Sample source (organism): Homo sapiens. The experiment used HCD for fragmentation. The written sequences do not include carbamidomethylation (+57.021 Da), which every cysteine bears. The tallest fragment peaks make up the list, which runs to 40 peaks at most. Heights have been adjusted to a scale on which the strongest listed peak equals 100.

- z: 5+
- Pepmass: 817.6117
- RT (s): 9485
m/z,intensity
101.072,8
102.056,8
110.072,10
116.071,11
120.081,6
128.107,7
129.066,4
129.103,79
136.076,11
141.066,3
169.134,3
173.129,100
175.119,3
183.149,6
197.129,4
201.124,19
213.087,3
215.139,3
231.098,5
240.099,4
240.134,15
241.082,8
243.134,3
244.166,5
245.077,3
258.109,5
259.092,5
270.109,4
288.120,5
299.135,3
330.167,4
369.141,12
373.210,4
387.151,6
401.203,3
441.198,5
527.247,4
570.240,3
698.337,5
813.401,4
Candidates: {"SIEEQLGTEIKPIPSNIDKSLYVAEYHSEPVEDEKP": "low"}
Assignments: a2 = 173.13 | b2 = 201.12 | int(EEQ-H2O) = 369.14 | y1 = 116.07 | imm. Y = 136.08 | imm. H = 110.07 | int(EE-H2O) = 241.08 | imm. Q = 101.07 | imm. E = 102.06 | int(EEQ) = 387.15 | b4-H2O = 441.20 | int(TE) = 231.10 | y2 = 244.17 | int(EQ) = 258.11 | y6-H2O = 698.34 | int(EE) = 259.09 | int(GTE) = 288.12 | int(PV) = 197.13 | int(GTE-H2O) = 270.11 | y3 = 373.21 | y7 = 813.40 | int(PSNID) = 527.25 | int(EQ-H2O) = 240.10 | b3 = 330.17 | int(PV-CO) = 169.13 | b5-NH3 = 570.24 | int(TE-H2O) = 213.09 | int(ED) = 245.08 | int(LGTE) = 401.20 | int(IE-CO) = 215.14 | int(IE) = 243.13 | int(PSN) = 299.14